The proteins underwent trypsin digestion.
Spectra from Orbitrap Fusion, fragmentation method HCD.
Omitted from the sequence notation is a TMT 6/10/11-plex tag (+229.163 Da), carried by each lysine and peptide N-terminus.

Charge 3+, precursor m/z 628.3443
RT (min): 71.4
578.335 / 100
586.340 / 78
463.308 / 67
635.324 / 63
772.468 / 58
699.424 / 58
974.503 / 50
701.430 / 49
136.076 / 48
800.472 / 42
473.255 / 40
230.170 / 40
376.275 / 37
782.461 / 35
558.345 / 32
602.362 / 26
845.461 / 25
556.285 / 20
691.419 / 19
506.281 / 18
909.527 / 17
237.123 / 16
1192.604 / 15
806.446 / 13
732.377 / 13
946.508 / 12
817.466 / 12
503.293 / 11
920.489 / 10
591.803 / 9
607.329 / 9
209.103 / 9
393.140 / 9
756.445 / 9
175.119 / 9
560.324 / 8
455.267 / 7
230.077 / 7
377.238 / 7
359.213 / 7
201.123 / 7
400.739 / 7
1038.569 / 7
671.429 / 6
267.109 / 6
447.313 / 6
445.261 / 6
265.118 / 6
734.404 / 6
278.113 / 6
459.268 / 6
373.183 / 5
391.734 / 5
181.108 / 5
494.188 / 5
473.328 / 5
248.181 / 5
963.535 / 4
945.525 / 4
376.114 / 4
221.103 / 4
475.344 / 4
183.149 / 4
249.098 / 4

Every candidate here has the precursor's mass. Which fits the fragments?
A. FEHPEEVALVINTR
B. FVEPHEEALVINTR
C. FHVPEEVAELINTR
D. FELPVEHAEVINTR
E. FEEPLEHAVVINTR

Answer: E
Number of matched b and y ions: 5 for A, 4 for B, 3 for C, 5 for D and 16 for E.

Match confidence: 99%
Matched peaks: 175.12 -> y1 | 503.29 -> y4 | 602.36 -> y5 | 701.43 -> y6 | 772.47 -> y7 | 909.53 -> y8 | 455.27 -> y8^2+ | 1038.57 -> y9 | 377.24 -> b1 | 506.28 -> b2 | 635.32 -> b3 | 732.38 -> b4 | 845.46 -> b5 | 974.50 -> b6 | 556.29 -> b7^2+ | 591.80 -> b8^2+ | 373.18 -> y3-NH3 | 607.33 -> a3 | 817.47 -> a5 | 946.51 -> a6 | 230.17 -> cleaved tag
Probably mixed in: ENILTYNDIDSK, charge 3, m/z 628.34; its peaks: 376.28 -> y1 | 463.31 -> y2 | 473.26 -> b2 | 578.34 -> y3 | 586.34 -> b3 | 691.42 -> y4 | 699.42 -> b4 | 800.47 -> b5 | 806.45 -> y5 | 920.49 -> y6 | 963.54 -> b6 | 1192.60 -> b8